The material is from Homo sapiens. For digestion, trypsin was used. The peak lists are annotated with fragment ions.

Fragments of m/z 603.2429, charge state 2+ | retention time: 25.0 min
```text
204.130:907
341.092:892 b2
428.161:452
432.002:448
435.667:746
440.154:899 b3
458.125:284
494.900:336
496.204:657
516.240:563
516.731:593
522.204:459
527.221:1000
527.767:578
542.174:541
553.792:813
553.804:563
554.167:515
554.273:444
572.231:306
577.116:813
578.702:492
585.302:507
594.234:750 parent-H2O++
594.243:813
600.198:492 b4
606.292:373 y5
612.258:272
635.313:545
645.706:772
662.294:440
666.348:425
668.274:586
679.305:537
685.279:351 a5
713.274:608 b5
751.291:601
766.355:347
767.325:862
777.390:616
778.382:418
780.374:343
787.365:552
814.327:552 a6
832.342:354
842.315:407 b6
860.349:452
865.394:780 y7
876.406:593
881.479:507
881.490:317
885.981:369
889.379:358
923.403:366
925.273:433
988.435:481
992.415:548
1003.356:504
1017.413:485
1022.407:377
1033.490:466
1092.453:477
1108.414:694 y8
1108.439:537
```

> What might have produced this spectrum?
* PY(ph)VC(cam)LEC(cam)GK - 0.99

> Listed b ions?
b2, b3, b4, b5 and b6.